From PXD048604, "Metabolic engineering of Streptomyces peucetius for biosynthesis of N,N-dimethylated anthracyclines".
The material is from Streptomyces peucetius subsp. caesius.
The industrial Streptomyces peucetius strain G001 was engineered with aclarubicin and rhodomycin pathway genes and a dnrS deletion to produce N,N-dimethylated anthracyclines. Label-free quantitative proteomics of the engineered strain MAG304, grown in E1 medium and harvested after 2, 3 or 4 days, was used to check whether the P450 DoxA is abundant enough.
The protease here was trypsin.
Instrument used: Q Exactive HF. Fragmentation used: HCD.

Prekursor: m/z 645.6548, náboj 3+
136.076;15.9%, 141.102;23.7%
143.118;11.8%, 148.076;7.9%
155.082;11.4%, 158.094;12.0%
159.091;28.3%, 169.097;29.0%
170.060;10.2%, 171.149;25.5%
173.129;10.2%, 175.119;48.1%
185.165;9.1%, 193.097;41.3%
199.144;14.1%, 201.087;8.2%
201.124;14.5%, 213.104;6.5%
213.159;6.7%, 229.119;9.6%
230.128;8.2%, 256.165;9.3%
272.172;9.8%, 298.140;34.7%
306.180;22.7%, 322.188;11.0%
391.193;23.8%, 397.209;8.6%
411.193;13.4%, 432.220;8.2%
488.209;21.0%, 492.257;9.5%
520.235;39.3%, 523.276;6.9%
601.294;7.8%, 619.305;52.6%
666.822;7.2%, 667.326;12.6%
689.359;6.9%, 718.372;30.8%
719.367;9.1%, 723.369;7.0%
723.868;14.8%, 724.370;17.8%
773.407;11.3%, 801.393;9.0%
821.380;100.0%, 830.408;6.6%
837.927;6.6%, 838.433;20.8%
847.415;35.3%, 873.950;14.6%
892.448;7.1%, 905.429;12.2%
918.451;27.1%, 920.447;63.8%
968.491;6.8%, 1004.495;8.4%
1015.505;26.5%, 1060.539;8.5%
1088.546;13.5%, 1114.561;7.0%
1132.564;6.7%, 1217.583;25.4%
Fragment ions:
b6	821.380
b7	920.447
y5	619.305
y1	175.119
a1	193.097
y4	520.235
y7	847.415
int(PAE)	298.140
y6	718.372
int(PA)	169.097
y8	918.451
y9	1015.505
int(VV-CO)	171.149
b10	1217.583
y3	391.193
int(PA-CO)	141.102
a2	306.180
int(SRED)	488.209
imm. Y	136.076
int(LS)	201.124
int(VV)	199.144
b9	1088.546
b6^2	411.193
y1-NH3	158.094
int(LS-CO)	173.129
int(EV)	229.119
y14^2	801.393
int(VPAE)	397.209
a9	1060.539
int(AE)	201.087
y5-H2O	601.294
a7	892.448
Best hit: (cam)-YLSREDVPAEVVESER (70%)